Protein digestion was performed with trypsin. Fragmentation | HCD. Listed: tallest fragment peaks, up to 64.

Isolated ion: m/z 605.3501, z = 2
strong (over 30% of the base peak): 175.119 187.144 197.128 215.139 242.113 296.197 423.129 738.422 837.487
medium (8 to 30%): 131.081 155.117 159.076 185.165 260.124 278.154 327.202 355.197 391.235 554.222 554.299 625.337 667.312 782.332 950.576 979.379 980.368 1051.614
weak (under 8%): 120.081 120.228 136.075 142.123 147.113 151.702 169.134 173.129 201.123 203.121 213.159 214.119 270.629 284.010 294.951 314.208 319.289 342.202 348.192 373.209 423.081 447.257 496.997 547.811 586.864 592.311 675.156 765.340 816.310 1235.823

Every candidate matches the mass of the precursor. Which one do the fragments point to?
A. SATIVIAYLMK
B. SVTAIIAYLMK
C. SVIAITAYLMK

Option A, SATIVIAYLMK.

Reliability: firm
Assigned peaks: y7 (837.487), internal TI-CO (187.144), y6 (738.422), internal TIV-H2O (296.197), internal TI-H2O (197.128), internal TI (215.139), b3-H2O (242.113), y5 (625.337), b4-H2O (355.197), b3 (260.124), a2 (131.081), y8 (950.576), y4 (554.299), internal IV-CO (185.165), b2 (159.076), y2 (278.154), y3 (391.235), y9 (1051.614), internal VIAY (447.257), internal IAY (348.192), internal TIV (314.208), y1 (147.113), b4 (373.209), internal IV (213.159), imm Y (136.075)